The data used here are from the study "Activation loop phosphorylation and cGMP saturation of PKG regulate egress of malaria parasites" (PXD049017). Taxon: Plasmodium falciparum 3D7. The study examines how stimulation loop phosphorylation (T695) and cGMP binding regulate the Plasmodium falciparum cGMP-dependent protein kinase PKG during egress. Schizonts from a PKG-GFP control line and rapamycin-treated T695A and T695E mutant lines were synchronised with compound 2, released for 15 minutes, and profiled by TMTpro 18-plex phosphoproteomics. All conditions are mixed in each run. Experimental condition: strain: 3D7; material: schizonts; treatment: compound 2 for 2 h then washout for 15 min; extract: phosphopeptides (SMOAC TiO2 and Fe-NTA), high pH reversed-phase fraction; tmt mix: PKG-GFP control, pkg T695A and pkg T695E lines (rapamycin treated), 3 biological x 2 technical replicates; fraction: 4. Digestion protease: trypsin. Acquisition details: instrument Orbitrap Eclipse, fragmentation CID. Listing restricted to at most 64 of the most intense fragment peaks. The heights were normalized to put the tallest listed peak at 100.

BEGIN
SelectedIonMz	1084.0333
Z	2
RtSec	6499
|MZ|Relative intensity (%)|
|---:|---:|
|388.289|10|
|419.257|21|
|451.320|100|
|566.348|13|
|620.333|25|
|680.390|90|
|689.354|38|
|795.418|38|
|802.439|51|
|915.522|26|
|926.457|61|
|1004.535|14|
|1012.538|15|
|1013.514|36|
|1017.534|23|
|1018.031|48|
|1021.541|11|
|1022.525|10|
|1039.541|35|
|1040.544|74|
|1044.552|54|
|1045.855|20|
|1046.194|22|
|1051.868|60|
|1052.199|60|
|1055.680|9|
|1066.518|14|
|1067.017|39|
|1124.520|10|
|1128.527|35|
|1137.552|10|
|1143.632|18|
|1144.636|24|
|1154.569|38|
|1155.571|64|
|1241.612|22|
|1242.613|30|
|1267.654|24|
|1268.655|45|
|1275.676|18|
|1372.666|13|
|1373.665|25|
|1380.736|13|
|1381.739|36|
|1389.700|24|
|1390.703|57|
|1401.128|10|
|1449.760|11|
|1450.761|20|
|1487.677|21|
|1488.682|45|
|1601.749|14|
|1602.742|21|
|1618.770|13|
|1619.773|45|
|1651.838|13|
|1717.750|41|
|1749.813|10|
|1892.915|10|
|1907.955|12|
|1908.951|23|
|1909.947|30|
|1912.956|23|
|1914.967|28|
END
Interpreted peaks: {"y1": 451.320, "y2": 566.348, "y3": 680.390, "y4": 795.418, "y5": 926.457, "y6": 1039.541, "y7": 1154.569, "y8": 1267.654, "y9": 1380.736, "b1": 419.257, "b3": 620.333, "b7": 1128.527, "b8": 1241.612, "b10": 1487.677, "y6-H2O": 1021.541, "y6-NH3": 1022.525, "y7-NH3": 1137.552, "y10-H3PO4": 1449.760, "b4-H3PO4": 689.354, "b5-H3PO4": 802.439, "b6-H3PO4": 915.522, "b8-H3PO4": 1143.632, "b10-H3PO4": 1389.700, "b12-H3PO4": 1618.770, "b8-H3PO4 M+1": 1144.636, "b8 M+1": 1242.613, "y10-H3PO4 M+1": 1450.761}
Sequence: [TMTpro]-NSNS[Phospho]IIDIMDNDK[TMTpro]
Conf.: 0.99
Also possible: nothing close
Molecular formula: C75[13C]14H150N19[15N]4O34PS
Matched intensity: 43%
Backbone bonds with an ion: 11 of 12
From protein: Tyrosine kinase-like protein, putative (PF3D7_0623800, C6KT74)
Residues: 919-931
Precursor neutral mass: 2166.052 Da
Order taken from the database: S2-N3